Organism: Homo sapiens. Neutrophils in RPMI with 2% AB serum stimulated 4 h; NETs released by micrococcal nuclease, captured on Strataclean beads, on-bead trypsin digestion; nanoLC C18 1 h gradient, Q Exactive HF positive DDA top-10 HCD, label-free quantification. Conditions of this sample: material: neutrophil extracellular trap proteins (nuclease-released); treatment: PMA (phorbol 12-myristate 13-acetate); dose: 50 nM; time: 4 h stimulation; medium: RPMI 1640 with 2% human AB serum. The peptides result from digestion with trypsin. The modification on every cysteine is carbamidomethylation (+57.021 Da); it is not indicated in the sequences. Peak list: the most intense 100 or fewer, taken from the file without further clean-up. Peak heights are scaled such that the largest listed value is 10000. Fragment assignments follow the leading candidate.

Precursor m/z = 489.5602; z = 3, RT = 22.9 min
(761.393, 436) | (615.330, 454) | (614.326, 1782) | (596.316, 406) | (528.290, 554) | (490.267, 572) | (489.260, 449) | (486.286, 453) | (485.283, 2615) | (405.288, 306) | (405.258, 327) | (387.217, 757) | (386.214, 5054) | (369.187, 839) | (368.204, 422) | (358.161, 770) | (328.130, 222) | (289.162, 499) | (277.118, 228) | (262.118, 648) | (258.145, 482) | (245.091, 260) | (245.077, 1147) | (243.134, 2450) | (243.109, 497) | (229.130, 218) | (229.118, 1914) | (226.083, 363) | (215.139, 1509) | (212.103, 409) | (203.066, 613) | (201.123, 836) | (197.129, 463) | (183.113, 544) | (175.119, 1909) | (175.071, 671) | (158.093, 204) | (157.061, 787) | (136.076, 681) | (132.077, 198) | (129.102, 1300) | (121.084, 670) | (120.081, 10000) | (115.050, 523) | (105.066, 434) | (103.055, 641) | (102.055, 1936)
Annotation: 175.119 y1, 289.162 y2, 386.214 y3, 485.283 y4, 614.326 y5, 761.393 y6, 203.066 b2, 158.093 y1-NH3, 368.204 y3-H2O, 369.187 y3-NH3, 596.316 y5-H2O, 175.071 a2, 197.129 internal VP, 201.123 internal EV-CO, 212.103 internal PN, 229.118 internal EV, 243.109 internal NQ, 262.118 internal FN, 277.118 internal FE, 102.055 Imm-E, 120.081 Imm-F, 121.084 Imm-F 13C, 387.217 y3 13C, 486.286 y4 13C, 615.330 y5 13C
ID: SDFNQNFEVPNR
Est. probability: 0.99
PTMs: none
Theoretical neutral mass: 1465.6586 Da
Mass error: +0.1 ppm
Explained intensity: 70%
Backbone bonds with an ion: 7 of 11
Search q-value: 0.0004
Protein match: Myeloid cell nuclear differentiation antigen (MNDA, P41218)
Residues: 287-298
Cleavage: one end was not made by the enzyme
Order not fixed by the main ion series: S1-D2, F3-N6